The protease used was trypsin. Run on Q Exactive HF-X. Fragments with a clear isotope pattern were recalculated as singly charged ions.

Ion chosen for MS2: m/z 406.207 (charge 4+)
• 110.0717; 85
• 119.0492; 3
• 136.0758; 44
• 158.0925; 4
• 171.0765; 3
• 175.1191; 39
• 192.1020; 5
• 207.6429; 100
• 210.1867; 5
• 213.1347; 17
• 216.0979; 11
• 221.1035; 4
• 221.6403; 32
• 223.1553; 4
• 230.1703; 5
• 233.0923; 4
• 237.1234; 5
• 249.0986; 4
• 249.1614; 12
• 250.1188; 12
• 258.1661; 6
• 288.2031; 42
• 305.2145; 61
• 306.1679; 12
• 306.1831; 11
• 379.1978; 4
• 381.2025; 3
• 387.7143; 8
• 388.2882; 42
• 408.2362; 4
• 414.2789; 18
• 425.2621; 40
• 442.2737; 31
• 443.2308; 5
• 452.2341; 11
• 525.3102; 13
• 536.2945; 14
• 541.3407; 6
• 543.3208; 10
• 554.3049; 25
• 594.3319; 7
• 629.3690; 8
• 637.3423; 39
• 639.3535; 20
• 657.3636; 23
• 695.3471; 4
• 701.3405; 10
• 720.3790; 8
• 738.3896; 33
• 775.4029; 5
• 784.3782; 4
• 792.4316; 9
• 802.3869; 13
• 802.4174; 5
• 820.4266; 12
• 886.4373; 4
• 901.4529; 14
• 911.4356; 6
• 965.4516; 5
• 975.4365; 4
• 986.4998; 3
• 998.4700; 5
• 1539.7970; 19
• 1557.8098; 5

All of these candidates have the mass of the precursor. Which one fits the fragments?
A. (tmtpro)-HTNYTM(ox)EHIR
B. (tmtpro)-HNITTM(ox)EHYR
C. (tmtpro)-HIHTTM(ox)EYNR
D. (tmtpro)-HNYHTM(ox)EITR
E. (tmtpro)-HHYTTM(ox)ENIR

A, (tmtpro)-HTNYTM(ox)EHIR. Per candidate, the matched b and y ions number 13 for A, 3 for B, 4 for C, 3 for D and 4 for E.

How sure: confident
Fragment annotation:
ion	m/z
immonium H	110.0717
immonium Y	136.0758
y1-NH3	158.0925
y1	175.1191
y3++	213.1347
internal-TN	216.0979
b1++	221.6403
y2	288.2031
cleaved tag	305.2145
y3-NH3	408.2362
a1	414.2789
y3	425.2621
b1	442.2737
b5-H2O++	452.2341
b2-H2O	525.3102
y4-H2O	536.2945
b2	543.3208
y4	554.3049
a3	629.3690
y5-CH4SO	637.3423
b3-H2O	639.3535
b3	657.3636
y5	701.3405
y6-CH4SO	738.3896
y6-H2O	784.3782
a4	792.4316
y6	802.3869
b4-H2O	802.4174
b4	820.4266
y7-CH4SO	901.4529
y7	965.4516